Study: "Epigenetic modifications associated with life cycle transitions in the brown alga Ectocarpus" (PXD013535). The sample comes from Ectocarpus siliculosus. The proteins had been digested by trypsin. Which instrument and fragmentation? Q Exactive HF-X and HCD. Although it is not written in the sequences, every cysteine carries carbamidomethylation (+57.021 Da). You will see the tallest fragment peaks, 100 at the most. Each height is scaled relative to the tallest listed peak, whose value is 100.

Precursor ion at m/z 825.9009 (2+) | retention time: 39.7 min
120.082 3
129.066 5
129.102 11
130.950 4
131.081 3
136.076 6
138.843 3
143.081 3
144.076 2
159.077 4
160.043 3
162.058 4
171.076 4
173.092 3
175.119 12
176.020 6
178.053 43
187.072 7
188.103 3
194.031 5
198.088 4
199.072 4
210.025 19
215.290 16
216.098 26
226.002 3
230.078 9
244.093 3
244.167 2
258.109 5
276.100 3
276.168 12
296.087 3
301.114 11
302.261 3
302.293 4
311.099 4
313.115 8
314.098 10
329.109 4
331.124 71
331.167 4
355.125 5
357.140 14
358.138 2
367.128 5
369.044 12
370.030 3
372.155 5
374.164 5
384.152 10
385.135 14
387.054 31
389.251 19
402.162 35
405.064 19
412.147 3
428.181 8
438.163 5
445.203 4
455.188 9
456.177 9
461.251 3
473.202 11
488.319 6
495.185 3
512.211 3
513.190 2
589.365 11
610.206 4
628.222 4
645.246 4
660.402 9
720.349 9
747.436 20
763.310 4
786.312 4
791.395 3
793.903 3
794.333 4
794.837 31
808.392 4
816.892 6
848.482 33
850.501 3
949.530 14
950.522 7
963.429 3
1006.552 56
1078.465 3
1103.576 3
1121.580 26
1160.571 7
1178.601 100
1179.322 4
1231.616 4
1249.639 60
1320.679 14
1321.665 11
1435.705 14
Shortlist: {"TNDAAGDGTTSATVLTR": "near certain, 98%"}
Modified residues: none | Elemental formula: C65H111N21O29 | Theoretical neutral mass: 1649.7857 Da | Matched intensity: 65% | Bond coverage: 15 of 16 | Source protein: Uncharacterized protein (Esi_0161_0060, D7FLV5) | Residues: 103-119
Ion assignments:
175.12 → y1 +R
276.17 → y2 +T
389.25 → y3 +L
488.32 → y4 +V
589.37 → y5 +T
660.40 → y6 +A
747.44 → y7 +S
848.48 → y8 +T
949.53 → y9 +T
1006.55 → y10 +G
1121.58 → y11 +D
1178.60 → y12 +G
1249.64 → y13 +A
1320.68 → y14 +A
1435.71 → y15 +D
216.10 → b2 +TN
331.12 → b3 +D
402.16 → b4 +A
473.20 → b5 +A
645.25 → b7 +GD
1103.58 → y11-H2O
198.09 → b2-H2O
199.07 → b2-NH3
313.12 → b3-H2O
314.10 → b3-NH3
384.15 → b4-H2O
385.14 → b4-NH3
455.19 → b5-H2O
456.18 → b5-NH3
512.21 → b6-H2O
513.19 → b6-NH3
628.22 → b7-NH3
188.10 → a2
374.16 → a4
445.20 → a5
816.89 → prec-H2O++
129.07 → AG internal
131.08 → GT-CO internal
143.08 → AA internal
159.08 → GT internal
173.09 → AT internal
187.07 → DA internal
230.08 → ND internal
244.09 → AGD internal
258.11 → DAA internal
301.11 → NDA internal